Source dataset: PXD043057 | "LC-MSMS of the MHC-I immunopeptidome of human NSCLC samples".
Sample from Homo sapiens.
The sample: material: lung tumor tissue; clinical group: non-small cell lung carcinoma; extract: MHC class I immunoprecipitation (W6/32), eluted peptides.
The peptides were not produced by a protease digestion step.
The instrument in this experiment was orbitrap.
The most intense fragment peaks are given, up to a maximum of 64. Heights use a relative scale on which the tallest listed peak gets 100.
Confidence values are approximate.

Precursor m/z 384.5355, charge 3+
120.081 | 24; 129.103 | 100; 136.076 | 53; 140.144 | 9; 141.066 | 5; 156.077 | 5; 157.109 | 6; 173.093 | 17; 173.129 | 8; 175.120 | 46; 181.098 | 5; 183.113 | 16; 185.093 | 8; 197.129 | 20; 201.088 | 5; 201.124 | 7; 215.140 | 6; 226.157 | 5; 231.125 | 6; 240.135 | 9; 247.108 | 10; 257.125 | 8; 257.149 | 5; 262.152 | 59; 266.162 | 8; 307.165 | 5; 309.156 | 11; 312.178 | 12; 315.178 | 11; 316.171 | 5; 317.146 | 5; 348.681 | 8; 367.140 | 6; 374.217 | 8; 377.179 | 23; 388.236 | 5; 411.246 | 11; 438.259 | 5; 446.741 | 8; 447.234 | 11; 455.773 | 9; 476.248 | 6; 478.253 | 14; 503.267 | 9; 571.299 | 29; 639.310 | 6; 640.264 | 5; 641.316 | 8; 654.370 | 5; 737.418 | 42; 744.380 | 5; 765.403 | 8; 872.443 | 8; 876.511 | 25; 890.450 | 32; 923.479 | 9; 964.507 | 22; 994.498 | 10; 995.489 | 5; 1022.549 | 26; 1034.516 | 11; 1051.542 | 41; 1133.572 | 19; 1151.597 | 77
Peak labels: 175.120 (y1), 262.152 (y2), 377.179 (y3), 476.248 (y4), 639.310 (y5), 1022.549 (y8), 201.088 (b2), 257.149 (b4 2+), 890.450 (b7), 157.109 (y1-H2O), 503.267 (y8-NH3 2+), 872.443 (b7-H2O), 173.093 (a2), 1151.597 (precursor), 136.076 (Y immonium)
Putative peptide: EARRYVDSR 99%
PTMs: none
Calculated mass: 1150.5843 Da
Precursor mass error: +0.3 ppm
Intensity explained: 37%
Bond coverage: 7 of 8
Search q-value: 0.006
From protein: Ubiquitin-like modifier-activating enzyme 6 (UBA6, A0AVT1)
Location: 572-580
Taxon: Homo sapiens